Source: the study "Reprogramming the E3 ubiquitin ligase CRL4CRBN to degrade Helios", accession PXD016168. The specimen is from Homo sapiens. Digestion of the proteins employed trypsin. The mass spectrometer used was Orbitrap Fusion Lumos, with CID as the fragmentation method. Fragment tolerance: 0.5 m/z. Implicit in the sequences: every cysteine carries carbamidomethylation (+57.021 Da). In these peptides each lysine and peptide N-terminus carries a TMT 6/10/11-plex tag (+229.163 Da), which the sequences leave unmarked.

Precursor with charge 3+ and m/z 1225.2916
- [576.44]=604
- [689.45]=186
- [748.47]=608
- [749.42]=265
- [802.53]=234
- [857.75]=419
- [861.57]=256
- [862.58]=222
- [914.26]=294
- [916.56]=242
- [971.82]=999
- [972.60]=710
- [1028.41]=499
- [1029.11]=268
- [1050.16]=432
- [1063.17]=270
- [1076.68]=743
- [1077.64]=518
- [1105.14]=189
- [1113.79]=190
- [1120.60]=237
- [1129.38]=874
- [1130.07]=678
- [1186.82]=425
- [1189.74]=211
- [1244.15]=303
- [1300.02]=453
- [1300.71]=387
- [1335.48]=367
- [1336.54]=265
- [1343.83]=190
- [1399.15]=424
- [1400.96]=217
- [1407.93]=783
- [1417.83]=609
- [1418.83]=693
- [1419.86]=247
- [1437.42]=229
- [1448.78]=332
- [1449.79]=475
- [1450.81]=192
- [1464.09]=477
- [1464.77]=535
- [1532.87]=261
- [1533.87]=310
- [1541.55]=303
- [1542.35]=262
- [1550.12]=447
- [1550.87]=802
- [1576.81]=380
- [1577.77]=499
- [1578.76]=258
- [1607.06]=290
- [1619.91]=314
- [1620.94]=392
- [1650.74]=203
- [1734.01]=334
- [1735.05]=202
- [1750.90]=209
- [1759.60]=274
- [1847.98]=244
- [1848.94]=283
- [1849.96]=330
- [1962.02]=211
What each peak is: 576.44 is y3 +LSK; 748.47 is y5 +GD; 861.57 is y6 +I; 1076.68 is y8 +SQ; 1189.74 is y9 +I; 1417.83 is y11 +NN; 1532.87 is y12 +D; 1619.91 is y13 +S; 1847.98 is y15 +DL; 1113.79 is y18++ +QHL; 689.45 is b4; 802.53 is b5 +I; 916.56 is b6 +N; 1335.48 is b10; 1448.78 is b11 +L; 1576.81 is b12 +Q; 857.75 is b13++ +H; 914.26 is b14++ +L; 971.82 is b15++ +D; 1028.41 is b16++ +L; 1129.38 is b18++ +SD; 1300.02 is b21++ +NNI; 1464.09 is b24++ +SQI; 1550.12 is b26++ +GD; 749.42 is y5 isotope; 1077.64 is y8 isotope; 1533.87 is y12 isotope; 1620.94 is y13 isotope; 1848.94 is y15 isotope
Possible sequences:
1. AMEQINSCTALQHLDLSDNNISQIGDLSK, probability 99%
Formula: C148[13C]8H259N41[15N]2O54S2; Calculated mass: 3672.8493 Da; Matched intensity: 49%; Backbone bonds with an ion: 17 of 28; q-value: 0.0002